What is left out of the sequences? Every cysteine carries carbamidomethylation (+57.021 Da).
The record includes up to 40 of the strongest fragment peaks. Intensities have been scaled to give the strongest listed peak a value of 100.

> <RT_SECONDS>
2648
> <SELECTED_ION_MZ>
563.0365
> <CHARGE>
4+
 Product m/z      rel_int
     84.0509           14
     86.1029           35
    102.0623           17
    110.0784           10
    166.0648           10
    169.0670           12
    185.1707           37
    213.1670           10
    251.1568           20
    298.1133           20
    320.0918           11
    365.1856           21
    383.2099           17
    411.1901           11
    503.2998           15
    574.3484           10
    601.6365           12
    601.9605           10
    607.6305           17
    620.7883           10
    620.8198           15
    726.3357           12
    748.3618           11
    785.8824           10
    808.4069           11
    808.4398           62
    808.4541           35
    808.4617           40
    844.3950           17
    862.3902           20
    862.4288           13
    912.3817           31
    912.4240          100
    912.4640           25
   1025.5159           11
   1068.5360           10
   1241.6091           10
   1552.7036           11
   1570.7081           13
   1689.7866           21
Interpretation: EGEILHSNEGDM(ox)LPHAQVTR 90%
Modified residues: oxidation on M12 | Calculated mass: 2248.0542 Da | Precursor error: +27.8 ppm | Share of listed intensity explained: 34% | Source protein: Venom allergen 5 (VA5_11, A0A6A4VWI2) | Position in protein: 99-118 | Protein's organism: Amphibalanus amphitrite | Residues whose order the peaks leave open: E1-I4, L5-H6, S7-E9, G10-D11, M12-L13, P14-H15, Q17-R20
Fragment ions: 169.07 is b2-H2O, 298.11 is b3-H2O, 320.09 is int(GDM(ox)), 411.19 is b4-H2O, 503.30 is y4, 574.35 is y5, 607.63 is y16+++, 620.82 is y11++, 748.36 is b7-H2O, 785.88 is y14++, 808.44 is y7, 862.39 is b8-H2O, 1068.54 is y9, 1552.70 is y14-H2O, 1570.71 is y14, 1689.79 is y15-H2O

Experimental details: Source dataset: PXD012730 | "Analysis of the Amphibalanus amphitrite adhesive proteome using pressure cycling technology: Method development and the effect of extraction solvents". The sample derives from Amphibalanus amphitrite. Experimental condition: material: adhesive (gummy glue). Protease used: trypsin. The mass spectrometer used for acquisition was TripleTOF 5600.